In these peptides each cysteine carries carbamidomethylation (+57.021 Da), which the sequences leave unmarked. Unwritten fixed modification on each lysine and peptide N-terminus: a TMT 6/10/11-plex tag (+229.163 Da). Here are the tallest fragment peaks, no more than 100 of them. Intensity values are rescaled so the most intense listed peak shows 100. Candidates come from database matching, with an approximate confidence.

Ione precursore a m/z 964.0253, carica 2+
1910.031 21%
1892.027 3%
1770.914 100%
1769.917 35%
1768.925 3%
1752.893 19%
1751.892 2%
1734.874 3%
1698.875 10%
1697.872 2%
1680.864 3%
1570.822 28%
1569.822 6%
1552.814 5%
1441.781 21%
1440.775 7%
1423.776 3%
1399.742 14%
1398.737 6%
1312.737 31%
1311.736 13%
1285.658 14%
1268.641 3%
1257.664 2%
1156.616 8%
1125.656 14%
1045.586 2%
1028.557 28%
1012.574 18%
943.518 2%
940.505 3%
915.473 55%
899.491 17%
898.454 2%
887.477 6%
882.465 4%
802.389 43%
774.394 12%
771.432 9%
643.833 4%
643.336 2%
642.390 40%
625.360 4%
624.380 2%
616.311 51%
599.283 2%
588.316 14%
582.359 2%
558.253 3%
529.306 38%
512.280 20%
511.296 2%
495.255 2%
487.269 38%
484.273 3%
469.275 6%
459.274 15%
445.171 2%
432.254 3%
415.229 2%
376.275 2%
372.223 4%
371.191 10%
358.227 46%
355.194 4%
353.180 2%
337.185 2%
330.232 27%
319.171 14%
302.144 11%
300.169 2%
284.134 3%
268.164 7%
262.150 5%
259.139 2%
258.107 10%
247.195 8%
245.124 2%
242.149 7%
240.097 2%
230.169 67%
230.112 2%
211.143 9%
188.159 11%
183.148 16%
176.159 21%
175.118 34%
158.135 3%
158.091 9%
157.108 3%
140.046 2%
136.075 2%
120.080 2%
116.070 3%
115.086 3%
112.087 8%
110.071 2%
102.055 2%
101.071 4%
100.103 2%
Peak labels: 175.118 -> y1; 262.150 -> y2; 319.171 -> y3; 432.254 -> y4; 529.306 -> y5; 642.390 -> y6; 771.432 -> y7; 899.491 -> y8; 1012.574 -> y9; 1125.656 -> y10; 1311.736 -> y11; 1440.775 -> y12; 1569.822 -> y13; 358.227 -> b1; 487.269 -> b2; 616.311 -> b3; 802.389 -> b4; 915.473 -> b5; 1028.557 -> b6; 1156.616 -> b7; 1285.658 -> b8; 1398.737 -> b9; 157.108 -> y1-H2O; 158.091 -> y1-NH3; 245.124 -> y2-NH3; 302.144 -> y3-NH3; 415.229 -> y4-NH3; 511.296 -> y5-H2O; 512.280 -> y5-NH3; 624.380 -> y6-H2O; 625.360 -> y6-NH3; 882.465 -> y8-NH3; 599.283 -> b3-NH3; 898.454 -> b5-NH3; 1268.641 -> b8-NH3; 330.232 -> a1; 459.274 -> a2; 588.316 -> a3; 774.394 -> a4; 887.477 -> a5; 1257.664 -> a8; 183.148 -> LP-CO internal; 211.143 -> LP internal; 230.112 -> QE-CO internal; 240.097 -> QE-H2O internal; 242.149 -> IQ internal; 258.107 -> QE internal; 268.164 -> PIG internal; 300.169 -> WL internal; 353.180 -> IQE-H2O internal; 355.194 -> PIGS internal; 371.191 -> IQE internal; 445.171 -> EEW internal; 484.273 -> LIQE internal; 558.253 -> EEWL internal; 101.071 -> imm. Q; 102.055 -> imm. E; 112.087 -> imm. R-NH3; 230.169 -> tag ion
Interpretation: QEEWLIQELPIGSR (99%)
Molecular formula: C84[13C]4H140N21[15N]O26
Calculated mass: 1926.0414 Da
Precursor error: -2.8 ppm
Backbone bonds with an ion: 13 of 13
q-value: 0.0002
Species: Nematostella vectensis

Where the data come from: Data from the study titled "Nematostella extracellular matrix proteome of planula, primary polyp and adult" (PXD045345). Sampled organism(s): Nematostella vectensis. Conditions of this sample: material: decellularized mesoglea (extracellular matrix). The sample was digested using trypsin. The experiment used Q Exactive as its mass spectrometer.